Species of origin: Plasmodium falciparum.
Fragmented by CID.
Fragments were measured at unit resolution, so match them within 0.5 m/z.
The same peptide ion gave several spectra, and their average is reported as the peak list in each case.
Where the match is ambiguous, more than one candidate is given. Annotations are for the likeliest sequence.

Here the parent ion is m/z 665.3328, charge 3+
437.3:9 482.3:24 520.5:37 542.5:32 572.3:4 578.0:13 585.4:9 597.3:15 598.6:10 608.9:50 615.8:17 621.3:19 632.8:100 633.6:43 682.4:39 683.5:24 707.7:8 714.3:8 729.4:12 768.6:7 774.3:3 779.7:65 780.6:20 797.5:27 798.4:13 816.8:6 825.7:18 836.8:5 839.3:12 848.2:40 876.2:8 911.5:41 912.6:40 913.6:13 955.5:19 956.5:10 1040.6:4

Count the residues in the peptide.
Its length is 17 residues.

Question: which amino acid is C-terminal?
Arginine (R).

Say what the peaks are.
y4+ 482.3; y6+ +AE 682.4; y7+ +D 797.5; y8+ +N 911.5; y9++ +K 520.5; y10++ +D 578.0; y13++ +FKQ 779.7; y14++ +H 848.2; y15+++ +E 608.9; y16+++ +A 632.8; b4+ 437.3; b8+ 955.5; b9++ +K 542.5; b14++ 825.7; y7+ isotope 798.4; b8+ isotope 956.5

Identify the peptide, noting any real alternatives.
VAEHFKQDKNDAEHVAR, firm

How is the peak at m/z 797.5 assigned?
What appears at m/z 797.5 is y7+, namely the last 7 residues (DAEHVAR), charge 1+.